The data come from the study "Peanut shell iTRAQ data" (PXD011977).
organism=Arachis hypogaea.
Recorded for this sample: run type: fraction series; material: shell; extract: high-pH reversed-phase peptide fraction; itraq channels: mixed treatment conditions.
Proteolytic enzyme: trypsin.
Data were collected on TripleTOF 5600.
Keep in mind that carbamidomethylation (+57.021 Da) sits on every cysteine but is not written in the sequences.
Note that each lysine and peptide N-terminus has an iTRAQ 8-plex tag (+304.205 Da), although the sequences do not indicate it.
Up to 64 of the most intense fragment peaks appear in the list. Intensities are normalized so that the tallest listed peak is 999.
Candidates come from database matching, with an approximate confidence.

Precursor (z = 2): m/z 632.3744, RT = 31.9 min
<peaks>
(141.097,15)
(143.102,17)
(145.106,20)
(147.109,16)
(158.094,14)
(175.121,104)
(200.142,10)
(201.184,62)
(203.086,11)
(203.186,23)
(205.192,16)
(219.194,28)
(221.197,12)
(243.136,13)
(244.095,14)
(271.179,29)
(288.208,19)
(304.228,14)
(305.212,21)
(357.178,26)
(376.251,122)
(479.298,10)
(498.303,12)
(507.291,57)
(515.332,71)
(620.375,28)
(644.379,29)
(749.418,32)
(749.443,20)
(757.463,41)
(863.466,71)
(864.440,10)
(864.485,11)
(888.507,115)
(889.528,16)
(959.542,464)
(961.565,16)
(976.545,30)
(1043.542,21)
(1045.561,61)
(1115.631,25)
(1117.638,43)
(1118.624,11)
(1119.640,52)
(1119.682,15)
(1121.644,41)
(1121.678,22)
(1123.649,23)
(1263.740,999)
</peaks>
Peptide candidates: {"AMLENILR": 0.99}
Molecular formula: C48[13C]7H98N15[15N]O15S
Calculated monoisotopic mass: 1262.7323 Da
Mass error: +1.5 ppm
Explained intensity: 78%
Cleavages seen: 7 of 7
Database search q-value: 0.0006
Precursor neutral mass: 1262.734 Da
Stretches of unproven order: none
Labelled peaks: 175.121 = y1 | 288.208 = y2 | 515.332 = y4 | 644.379 = y5 | 757.463 = y6 | 888.507 = y7 | 376.251 = b1 | 507.291 = b2 | 620.375 = b3 | 749.418 = b4 | 863.466 = b5 | 976.545 = b6 | 158.094 = y1-NH3 | 271.179 = y2-NH3 | 498.303 = y4-NH3 | 959.542 = b6-NH3 | 479.298 = a2 | 1263.740 = precursor | 357.178 = internal-LEN | 305.212 = whole tag